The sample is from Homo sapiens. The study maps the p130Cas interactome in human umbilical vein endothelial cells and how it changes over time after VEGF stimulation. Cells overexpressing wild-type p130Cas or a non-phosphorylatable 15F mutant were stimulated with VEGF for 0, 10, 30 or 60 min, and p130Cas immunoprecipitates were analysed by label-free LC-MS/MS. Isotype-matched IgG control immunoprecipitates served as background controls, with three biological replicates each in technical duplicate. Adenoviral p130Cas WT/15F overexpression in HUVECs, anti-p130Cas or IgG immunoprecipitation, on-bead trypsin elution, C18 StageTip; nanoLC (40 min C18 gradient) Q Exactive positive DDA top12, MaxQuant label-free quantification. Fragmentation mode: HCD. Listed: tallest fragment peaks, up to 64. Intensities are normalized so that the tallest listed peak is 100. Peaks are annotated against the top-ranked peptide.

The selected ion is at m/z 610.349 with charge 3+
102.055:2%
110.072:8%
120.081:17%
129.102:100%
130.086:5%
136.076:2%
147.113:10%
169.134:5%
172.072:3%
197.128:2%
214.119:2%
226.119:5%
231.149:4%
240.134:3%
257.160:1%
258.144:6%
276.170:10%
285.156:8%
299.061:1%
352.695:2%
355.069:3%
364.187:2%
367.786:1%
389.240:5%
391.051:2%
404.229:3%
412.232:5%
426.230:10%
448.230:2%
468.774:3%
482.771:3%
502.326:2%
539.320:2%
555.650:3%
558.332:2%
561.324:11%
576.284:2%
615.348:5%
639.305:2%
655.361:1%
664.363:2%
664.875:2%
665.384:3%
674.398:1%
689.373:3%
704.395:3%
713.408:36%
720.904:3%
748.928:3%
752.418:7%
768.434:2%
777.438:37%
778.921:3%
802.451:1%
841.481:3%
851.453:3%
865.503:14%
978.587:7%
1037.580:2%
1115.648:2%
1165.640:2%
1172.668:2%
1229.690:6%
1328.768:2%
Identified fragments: y(1)-H2O 129.102 | b(15)++ 777.438 | y(13)++ 713.408 | immonium F 120.081 | y(7) 865.503 | y(16)+++ 561.324 | y(1) 147.113 | b(2) 276.170 | b(9)++ 426.230 | immonium H 110.072 | y(6) 752.418 | y(8) 978.587 | y(2)-H2O 258.144 | y(11) 1229.690 | internal PV-CO 169.134 | y(11)++ 615.348 | y(1)-NH3 130.086 | y(3) 389.240 | internal GAP 226.119 | b(4) 404.229 | y(5) 665.384 | y(16)++ 841.481 | b(9) 851.453 | b(14)++ 720.904 | b(10)++ 482.771 | y(14)++ 748.928 | internal PV 197.128 | b(13)++ 664.363 | immonium Y 136.076 | immonium E 102.055 | y(9)++ 558.332 | internal PVGGH 448.230 | y(9) 1115.648 | internal LSY 364.187 | b(15)-H2O++ 768.434 | y(10) 1172.668 | y(4) 502.326 | y(12) 1328.768 | internal VGG 214.119 | b(13)-H2O++ 655.361 | internal KGA 257.160
Rank 1: FKGAPVGGHILSYLLEK
Certainty: 99%
Close rivals: none
PTMs: none | Molecular formula: C87H137N21O22 | Calculated monoisotopic mass: 1828.0247 Da | Share of listed intensity explained: 85% | From protein: Unconventional myosin-Ic (MYO1C, O00159) | Measured neutral mass: 1828.025 Da | Residues whose order the peaks leave open: none